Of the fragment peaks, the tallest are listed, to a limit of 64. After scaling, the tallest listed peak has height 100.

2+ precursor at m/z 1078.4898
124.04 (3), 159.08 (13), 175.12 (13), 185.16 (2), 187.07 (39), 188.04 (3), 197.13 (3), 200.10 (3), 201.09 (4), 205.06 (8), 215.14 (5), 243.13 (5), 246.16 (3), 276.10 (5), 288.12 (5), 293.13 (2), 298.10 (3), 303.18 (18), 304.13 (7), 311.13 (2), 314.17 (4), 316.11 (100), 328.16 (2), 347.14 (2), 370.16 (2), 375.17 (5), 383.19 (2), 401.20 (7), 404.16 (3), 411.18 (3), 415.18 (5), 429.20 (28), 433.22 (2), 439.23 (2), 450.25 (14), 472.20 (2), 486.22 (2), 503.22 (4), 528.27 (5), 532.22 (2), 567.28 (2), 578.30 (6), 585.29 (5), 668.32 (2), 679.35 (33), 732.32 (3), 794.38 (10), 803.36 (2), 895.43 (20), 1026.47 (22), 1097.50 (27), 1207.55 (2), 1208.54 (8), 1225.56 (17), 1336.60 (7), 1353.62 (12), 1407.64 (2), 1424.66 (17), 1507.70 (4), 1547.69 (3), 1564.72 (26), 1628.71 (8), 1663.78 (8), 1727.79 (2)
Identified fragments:
m/z 175.12: y1 +R
m/z 246.16: y2 +A
m/z 303.18: y3 +G
m/z 450.25: y4 +F
m/z 578.30: y5 +Q
m/z 679.35: y6 +T
m/z 794.38: y7 +D
m/z 895.43: y8 +T
m/z 1026.47: y9 +M
m/z 1097.50: y10 +A
m/z 1225.56: y11 +Q
m/z 1353.62: y12 +Q
m/z 1424.66: y13 +A
m/z 1628.71: y15 +GM[+15.9949]
m/z 1727.79: y16 +V
m/z 187.07: b2 +DA
m/z 316.11: b3 +E
m/z 429.20: b4 +I
m/z 528.27: b5 +V
m/z 585.29: b6 +G
m/z 732.32: b7 +M[+15.9949]
m/z 803.36: b8 +A
m/z 433.22: y4-NH3
m/z 1207.55: y11-H2O
m/z 1208.54: y11-NH3
m/z 1336.60: y12-NH3
m/z 1407.64: y13-NH3
m/z 1507.70: y14-CH4SO
m/z 1564.72: y15-CH4SO
m/z 1663.78: y16-CH4SO
m/z 298.10: b3-H2O
m/z 411.18: b4-H2O
m/z 567.28: b6-H2O
m/z 159.08: a2
m/z 288.12: a3
m/z 401.20: a4
m/z 200.10: AQ internal
m/z 201.09: AE internal
m/z 205.06: GM[+15.9949] internal
m/z 215.14: EI-CO internal
m/z 243.13: EI internal
m/z 276.10: GM[+15.9949]A internal
m/z 304.13: VGM[+15.9949] internal
m/z 314.17: AEI internal
m/z 328.16: AQQ internal
m/z 347.14: M[+15.9949]AQ internal
m/z 375.17: VGM[+15.9949]A internal
m/z 404.16: GM[+15.9949]AQ internal
Candidate sequences: {"DAEIVGM[+15.9949]AQQAMTDTQFGAR": "very strong"}
Modifications: oxidation on M7
Elemental formula: C88H142N26O33S2
Calculated monoisotopic mass: 2154.9674 Da
Matched intensity: 93%
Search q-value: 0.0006
Observed mass: 2154.965 Da
Stretches of unproven order: D1-A2

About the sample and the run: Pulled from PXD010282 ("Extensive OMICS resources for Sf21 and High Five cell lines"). The study's record names Spodoptera frugiperda and Trichoplusia ni. Sample details: strain: Sf21; material: cells; extract: tryptic peptides, high pH reversed-phase prefractionated; method: MaxQuant Andromeda peak list, HCD FTMS. The peptides come from proteins digested with trypsin. The peak lists were processed by MaxQuant, which moves fragments of known charge to their 1+ m/z.